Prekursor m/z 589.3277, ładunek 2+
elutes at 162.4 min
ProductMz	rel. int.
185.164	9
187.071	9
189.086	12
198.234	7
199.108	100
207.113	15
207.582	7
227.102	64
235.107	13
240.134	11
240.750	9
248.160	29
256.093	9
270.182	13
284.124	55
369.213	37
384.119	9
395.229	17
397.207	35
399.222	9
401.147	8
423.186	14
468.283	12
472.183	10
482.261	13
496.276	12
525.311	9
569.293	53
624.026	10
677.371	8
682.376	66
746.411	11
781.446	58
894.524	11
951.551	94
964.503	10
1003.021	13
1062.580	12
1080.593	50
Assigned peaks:
248.16: y(2) +TK
395.23: y(3) +F
482.26: y(4) +S
569.29: y(5) +S
682.38: y(6) +I
781.45: y(7) +V
894.52: y(8) +L
951.55: y(9) +G
1080.59: y(10) +E
227.10: b(2) +PE
284.12: b(3) +G
397.21: b(4) +L
496.28: b(5) +V
1062.58: y(10)-H2O
199.11: a(2)
369.21: a(4)
468.28: a(5)
187.07: internal-EG
207.11: internal-SF-CO
235.11: internal-SF
270.18: internal-GLV
399.22: internal-EGLV
423.19: internal-SSFT
Best hit: PEGLVISSFTK - confident
Chemical formula: C54H88N12O17 | Calculated monoisotopic mass: 1176.6390 Da | Bonds covered: 9 of 10 | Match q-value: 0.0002 | Organism: Chlorobaculum tepidum | Specificity: one end was not made by the enzyme | Residues whose order the peaks leave open: T10-K11

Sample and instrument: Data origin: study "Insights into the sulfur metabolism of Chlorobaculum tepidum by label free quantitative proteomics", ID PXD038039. Organism: Chlorobaculum tepidum TLS. Conditions of this sample: material: whole cell lysate; time: 40 hours post incubation. The digest was prepared with trypsin. Precursor fragmentation: HCD.